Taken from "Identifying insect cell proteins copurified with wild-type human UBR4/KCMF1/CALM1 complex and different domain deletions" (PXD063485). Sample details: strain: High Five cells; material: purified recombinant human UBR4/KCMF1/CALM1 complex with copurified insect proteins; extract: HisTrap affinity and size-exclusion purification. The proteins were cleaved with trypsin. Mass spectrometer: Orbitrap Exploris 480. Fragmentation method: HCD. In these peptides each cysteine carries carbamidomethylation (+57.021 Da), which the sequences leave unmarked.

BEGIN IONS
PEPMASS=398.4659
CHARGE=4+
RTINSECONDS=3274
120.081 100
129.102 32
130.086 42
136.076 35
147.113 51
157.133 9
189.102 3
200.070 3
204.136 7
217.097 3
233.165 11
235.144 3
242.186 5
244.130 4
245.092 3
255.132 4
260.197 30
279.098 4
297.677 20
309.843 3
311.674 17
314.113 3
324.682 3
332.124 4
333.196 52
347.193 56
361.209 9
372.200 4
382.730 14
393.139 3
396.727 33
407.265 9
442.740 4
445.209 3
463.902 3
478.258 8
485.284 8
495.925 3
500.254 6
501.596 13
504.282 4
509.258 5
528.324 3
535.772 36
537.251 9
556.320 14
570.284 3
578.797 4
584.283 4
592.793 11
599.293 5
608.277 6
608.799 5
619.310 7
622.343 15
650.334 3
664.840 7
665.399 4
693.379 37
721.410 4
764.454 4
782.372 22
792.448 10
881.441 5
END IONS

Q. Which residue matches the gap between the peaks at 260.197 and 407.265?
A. The residue mass of phenylalanine (F) is 147.068, which matches the gap of 147.068.

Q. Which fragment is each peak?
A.
| m/z | ion |
|---|---|
| 120.081 | imm. F |
| 129.102 | y1-H2O |
| 130.086 | y1-NH3 |
| 136.076 | imm. Y |
| 147.113 | y1 |
| 157.133 | a2 |
| 204.136 | y3++ |
| 242.186 | y2-H2O |
| 260.197 | y2 |
| 279.098 | YD internal |
| 347.193 | b6++ |
| 372.200 | RSQ internal |
| 393.139 | YDN internal |
| 396.727 | b7++ |
| 407.265 | y3 |
| 478.258 | b8++ |
| 485.284 | LRSQ internal |
| 504.282 | y4-NH3 |
| 509.258 | y8-H2O++ |
| 528.324 | a5 |
| 535.772 | b9++ |
| 556.320 | b5 |
| 584.283 | b10-NH3++ |
| 592.793 | b10++ |
| 619.310 | y5-NH3 |
| 693.379 | b6 |
| 764.454 | a7 |
| 782.372 | y6-NH3 |
| 792.448 | b7 |
| 881.441 | y7-NH3 |

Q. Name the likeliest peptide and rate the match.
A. ALRSQHVYDNFLK
Probability: 0.99

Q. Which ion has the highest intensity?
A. The ion at m/z 120.081 is imm. F, corresponding to the immonium ion of phenylalanine.

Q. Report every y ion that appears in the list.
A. y1, y2 and y3.

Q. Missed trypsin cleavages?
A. 1, on the C-terminal side of R3.